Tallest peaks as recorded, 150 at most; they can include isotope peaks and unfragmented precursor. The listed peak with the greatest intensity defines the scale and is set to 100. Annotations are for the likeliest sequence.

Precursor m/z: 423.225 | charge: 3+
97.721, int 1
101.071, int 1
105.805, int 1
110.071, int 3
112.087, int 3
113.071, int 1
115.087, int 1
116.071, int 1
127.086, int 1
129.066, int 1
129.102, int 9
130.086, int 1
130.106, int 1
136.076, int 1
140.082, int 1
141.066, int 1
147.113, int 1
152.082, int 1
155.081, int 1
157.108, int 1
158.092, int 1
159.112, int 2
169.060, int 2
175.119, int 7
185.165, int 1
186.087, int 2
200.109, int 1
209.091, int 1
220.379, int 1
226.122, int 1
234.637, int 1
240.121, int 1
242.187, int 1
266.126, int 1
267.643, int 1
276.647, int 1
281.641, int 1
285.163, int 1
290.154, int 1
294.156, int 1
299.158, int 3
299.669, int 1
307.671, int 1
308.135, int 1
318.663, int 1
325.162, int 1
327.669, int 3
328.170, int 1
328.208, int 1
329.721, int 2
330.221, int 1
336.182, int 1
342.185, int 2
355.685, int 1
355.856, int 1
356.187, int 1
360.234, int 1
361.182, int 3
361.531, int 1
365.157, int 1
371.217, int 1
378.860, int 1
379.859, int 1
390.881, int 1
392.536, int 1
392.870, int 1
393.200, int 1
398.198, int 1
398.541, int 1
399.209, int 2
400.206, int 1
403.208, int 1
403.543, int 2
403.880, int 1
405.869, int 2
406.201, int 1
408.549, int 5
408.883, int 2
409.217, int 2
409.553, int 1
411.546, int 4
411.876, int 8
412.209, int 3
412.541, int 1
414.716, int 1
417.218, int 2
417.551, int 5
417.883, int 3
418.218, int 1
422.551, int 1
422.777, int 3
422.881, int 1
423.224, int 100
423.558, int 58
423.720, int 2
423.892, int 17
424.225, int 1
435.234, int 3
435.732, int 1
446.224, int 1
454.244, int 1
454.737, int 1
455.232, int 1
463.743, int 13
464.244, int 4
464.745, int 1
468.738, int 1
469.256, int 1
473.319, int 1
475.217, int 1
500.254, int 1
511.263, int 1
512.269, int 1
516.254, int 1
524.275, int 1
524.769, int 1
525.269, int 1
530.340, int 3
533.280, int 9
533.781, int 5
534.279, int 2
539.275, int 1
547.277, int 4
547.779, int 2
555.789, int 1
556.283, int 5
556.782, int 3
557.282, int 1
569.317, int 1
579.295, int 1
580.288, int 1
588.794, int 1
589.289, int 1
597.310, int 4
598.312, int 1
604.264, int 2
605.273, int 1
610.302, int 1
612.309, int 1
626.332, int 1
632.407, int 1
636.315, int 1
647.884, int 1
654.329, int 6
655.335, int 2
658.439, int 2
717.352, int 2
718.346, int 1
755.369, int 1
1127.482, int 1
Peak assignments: 175.119 y1, 361.182 y3, 307.671 y5^2+, 336.182 y6^2+, 435.234 y8^2+, 463.743 y9^2+, 361.531 y10^3+, 186.087 b2, 342.185 b3, 399.209 b4, 200.109 b4^2+, 597.310 b6, 299.158 b6^2+, 654.329 b7, 327.669 b7^2+, 454.244 b9^2+, 547.277 b11^2+, 157.108 y1-18, 500.254 y4-17, 454.737 y9-18^2+, 455.232 y9-17^2+, 533.280 y10-17^2+, 169.060 b2-17, 325.162 b3-17, 240.121 b5-17^2+, 579.295 b6-18, 580.288 b6-17, 290.154 b6-18^2+, 636.315 b7-18, 318.663 b7-18^2+, 158.092 a2, 569.317 a6, 626.332 a7, 417.218 precursor-18^3+, 417.551 precursor-17^3+, 423.224 precursor^3+, 127.086 internal-GP-28, 155.081 internal-GP, 101.071 Q immonium, 112.087 R-17 immonium, 328.170 b7^2+ isotope, 417.883 precursor-17^3+ isotope, 418.218 precursor-17^3+ 2nd isotope, 423.558 precursor^3+ isotope, 423.892 precursor^3+ 2nd isotope, 424.225 precursor^3+ 3rd isotope, 435.732 y8^2+ isotope, 464.244 y9^2+ isotope, 464.745 y9^2+ 2nd isotope, 533.781 y10-17^2+ isotope, 534.279 y10-17^2+ 2nd isotope, 547.779 b11^2+ isotope, 598.312 b6 isotope, 655.335 b7 isotope
Ranked matches:
#1 GQRGPTGPRGER | 99%
Modifications: none
Formula: C50H86N22O17
Share of listed intensity explained: 71%
Bonds covered: 7 of 11
Source protein: Collagen alpha-1(V) chain (COL5A1, P20908)
Position in protein: 910-921
Species: Homo sapiens
Stretches of unproven order: G1-Q2, P5-T6, P8-R9, G10-E11

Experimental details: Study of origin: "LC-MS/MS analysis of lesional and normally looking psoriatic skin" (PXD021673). Organism: Homo sapiens. The sample: material: healthy skin; clinical group: healthy volunteer. Proteins were cut into peptides with trypsin. Fragment spectra were generated by HCD and measured on Q Exactive.